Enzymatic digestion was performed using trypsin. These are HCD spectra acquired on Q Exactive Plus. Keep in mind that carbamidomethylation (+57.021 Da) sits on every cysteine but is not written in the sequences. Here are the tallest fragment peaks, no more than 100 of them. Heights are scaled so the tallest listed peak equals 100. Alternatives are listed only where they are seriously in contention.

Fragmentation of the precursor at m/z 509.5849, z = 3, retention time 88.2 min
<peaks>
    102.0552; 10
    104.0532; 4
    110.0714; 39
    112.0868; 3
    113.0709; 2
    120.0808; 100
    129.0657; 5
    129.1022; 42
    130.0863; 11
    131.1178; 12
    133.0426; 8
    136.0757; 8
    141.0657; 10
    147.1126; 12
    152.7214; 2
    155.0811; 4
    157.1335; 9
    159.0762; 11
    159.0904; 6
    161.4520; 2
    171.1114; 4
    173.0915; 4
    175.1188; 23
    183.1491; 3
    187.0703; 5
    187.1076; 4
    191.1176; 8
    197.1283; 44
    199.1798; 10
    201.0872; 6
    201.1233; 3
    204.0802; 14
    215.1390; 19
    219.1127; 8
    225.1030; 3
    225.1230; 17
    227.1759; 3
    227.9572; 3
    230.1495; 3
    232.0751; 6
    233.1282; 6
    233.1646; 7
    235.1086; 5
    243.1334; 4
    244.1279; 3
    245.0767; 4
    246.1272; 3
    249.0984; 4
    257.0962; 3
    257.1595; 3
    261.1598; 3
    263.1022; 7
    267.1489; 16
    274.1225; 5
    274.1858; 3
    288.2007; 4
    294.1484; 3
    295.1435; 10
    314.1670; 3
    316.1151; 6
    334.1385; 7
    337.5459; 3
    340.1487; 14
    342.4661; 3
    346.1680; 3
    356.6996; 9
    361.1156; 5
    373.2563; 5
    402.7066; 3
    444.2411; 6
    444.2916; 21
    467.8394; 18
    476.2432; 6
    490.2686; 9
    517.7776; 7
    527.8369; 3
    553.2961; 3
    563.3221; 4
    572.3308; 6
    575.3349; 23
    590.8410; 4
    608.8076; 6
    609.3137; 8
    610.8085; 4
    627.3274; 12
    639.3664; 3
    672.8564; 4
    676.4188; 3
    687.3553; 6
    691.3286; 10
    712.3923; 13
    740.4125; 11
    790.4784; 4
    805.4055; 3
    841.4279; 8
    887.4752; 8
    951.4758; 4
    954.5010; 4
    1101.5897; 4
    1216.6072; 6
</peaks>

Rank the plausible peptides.
ELDAFFLHM[Oxidation]LM[Oxidation]K (99%)

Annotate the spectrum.
120.0808 → Imm-F
129.1022 → y_1-H2O
110.0714 → Imm-H
215.1390 → a_2
225.1230 → b_2-H2O
340.1487 → b_3-H2O
627.3274 → y_5-CH4SO
147.1126 → y_1
740.4125 → y_6-CH4SO
130.0863 → y_1-NH3
691.3286 → y_5
102.0552 → a_1
490.2686 → y_4-CH4SO
887.4752 → y_7-CH4SO
334.1385 → internal DAF
444.2411 → y_7-CH4SO++
476.2432 → y_7++
951.4758 → y_7
104.0532 → Imm-M
243.1334 → b_2
402.7066 → y_6++
230.1495 → y_2-CH4SO
294.1484 → y_2
346.1680 → y_5++
314.1670 → y_5-CH4SO++

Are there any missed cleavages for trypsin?
None.

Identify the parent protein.
Secretagogin (SCGN, O76038), residues 36 to 47.